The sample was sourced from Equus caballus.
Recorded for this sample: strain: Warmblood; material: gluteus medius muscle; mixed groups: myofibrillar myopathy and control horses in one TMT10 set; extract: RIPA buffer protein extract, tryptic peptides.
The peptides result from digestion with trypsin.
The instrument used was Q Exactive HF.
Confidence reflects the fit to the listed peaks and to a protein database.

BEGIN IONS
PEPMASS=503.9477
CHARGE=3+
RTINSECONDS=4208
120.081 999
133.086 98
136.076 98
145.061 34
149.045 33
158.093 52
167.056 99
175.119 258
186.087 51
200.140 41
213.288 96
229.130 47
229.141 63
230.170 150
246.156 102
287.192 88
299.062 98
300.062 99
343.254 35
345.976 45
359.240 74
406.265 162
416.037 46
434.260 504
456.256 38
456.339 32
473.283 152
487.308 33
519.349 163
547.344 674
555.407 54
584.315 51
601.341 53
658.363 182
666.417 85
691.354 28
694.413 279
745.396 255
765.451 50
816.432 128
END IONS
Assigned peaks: F immonium at 120.081, internal SG at 145.061, y1-NH3+ at 158.093, y1+ at 175.119, internal GQ at 186.087, y2-NH3+ at 229.130, tag ion at 230.170, y2+ at 246.156, b1+ at 287.192, y3+ at 359.240, a2+ at 406.265, b2+ at 434.260, y4-NH3+ at 456.256, y4+ at 473.283, a3+ at 519.349, b3+ at 547.344, y5-NH3+ at 584.315, y5+ at 601.341, y6+ at 658.363, a4+ at 666.417, b4+ at 694.413, y7+ at 745.396, b5+ at 765.451, y8+ at 816.432
Candidate: (+229.16)-GFLFASGQNLAR - 99%
Theoretical neutral mass: 1508.8303 Da; Error: -5.9 ppm; Bonds covered: 11 of 11; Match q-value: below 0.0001